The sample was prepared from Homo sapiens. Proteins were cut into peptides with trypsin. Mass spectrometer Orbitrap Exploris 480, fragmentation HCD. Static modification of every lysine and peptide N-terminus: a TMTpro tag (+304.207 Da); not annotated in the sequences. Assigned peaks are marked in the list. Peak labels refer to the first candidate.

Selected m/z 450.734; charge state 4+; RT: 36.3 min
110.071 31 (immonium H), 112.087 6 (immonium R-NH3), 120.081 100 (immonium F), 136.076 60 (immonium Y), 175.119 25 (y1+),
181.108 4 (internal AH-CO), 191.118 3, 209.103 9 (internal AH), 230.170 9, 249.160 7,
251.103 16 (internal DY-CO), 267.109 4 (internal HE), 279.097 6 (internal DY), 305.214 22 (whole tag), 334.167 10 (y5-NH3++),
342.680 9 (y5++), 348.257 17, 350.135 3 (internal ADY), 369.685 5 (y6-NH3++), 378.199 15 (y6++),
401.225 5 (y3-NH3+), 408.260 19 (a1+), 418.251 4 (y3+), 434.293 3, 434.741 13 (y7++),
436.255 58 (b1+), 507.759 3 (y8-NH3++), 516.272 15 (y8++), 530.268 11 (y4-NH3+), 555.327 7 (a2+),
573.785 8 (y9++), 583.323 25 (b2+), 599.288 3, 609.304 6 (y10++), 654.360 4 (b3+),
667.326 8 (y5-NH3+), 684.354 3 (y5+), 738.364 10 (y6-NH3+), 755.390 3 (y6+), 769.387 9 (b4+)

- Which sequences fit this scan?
  MFADYLAHESRR
ID confidence: near certain

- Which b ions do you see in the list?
  b1, b2, b3 and b4.

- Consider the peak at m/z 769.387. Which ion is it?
  m/z 769.387, ion b4+, the first 4 residues (MFAD), charge 1+.

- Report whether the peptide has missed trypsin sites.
  It contains 1, located after R11.

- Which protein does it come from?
  Coatomer subunit epsilon (COPE, O14579), residues 86 to 97.